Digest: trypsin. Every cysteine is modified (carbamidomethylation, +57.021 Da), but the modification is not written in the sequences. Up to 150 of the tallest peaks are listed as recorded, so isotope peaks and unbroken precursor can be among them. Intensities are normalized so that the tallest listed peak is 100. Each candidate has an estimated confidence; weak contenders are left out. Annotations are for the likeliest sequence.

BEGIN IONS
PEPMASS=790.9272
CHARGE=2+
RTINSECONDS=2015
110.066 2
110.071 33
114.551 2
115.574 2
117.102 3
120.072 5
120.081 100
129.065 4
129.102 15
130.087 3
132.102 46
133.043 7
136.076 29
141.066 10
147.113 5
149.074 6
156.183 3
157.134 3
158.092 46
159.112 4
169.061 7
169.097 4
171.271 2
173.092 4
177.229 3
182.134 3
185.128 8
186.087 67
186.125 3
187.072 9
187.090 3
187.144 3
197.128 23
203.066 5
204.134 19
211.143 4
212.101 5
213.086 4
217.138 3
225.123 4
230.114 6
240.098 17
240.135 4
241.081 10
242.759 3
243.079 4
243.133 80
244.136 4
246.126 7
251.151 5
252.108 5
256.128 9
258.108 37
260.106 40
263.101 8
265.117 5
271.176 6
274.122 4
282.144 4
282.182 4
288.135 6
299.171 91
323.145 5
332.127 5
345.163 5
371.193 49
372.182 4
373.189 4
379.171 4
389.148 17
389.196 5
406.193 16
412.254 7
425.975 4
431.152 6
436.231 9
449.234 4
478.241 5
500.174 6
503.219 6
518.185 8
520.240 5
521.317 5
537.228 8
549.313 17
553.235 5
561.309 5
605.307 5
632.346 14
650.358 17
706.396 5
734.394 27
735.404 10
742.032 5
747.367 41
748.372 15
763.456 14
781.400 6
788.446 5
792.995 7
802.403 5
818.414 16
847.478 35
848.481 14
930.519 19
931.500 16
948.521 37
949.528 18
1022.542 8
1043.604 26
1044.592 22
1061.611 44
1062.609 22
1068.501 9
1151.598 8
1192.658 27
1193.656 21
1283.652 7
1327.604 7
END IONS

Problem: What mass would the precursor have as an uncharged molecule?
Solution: Multiplying (m/z − 1.00728) by 2 gives a neutral mass of 1579.840 Da.

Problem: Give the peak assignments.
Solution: 132.102 = y1 +L | 520.240 = y4 +MQE | 186.087 = b2 +NA | 299.171 = b3 +I | 412.254 = b4 +L | 734.394 = b7 +ANH | 847.478 = b8 +I | 948.521 = b9 +T | 1061.611 = b10 +L | 1192.658 = b11 +M | 243.133 = y2-H2O | 371.193 = y3-H2O | 503.219 = y4-NH3 | 1151.598 = y10-H2O | 169.061 = b2-NH3 | 282.144 = b3-NH3 | 930.519 = b9-H2O | 931.500 = b9-NH3 | 1043.604 = b10-H2O | 1044.592 = b10-NH3 | 158.092 = a2 | 271.176 = a3 | 706.396 = a7 | 157.134 = internal AI-CO | 185.128 = internal AI | 230.114 = internal QE-CO | 240.098 = internal QE-H2O | 251.151 = internal HI | 252.108 = internal NH | 258.108 = internal QE | 260.106 = internal MQ | 323.145 = internal ANH | 373.189 = internal LMQ | 389.148 = internal MQE | 436.231 = internal LANH | 110.071 = imm(H) | 187.090 = b2 isotope | 244.136 = y2-H2O isotope | 735.404 = b7 isotope | 848.481 = b8 isotope | 949.528 = b9 isotope | 1062.609 = b10 isotope | 1193.656 = b11 isotope

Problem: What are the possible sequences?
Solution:
1. NAILANHITLMQEL	0.99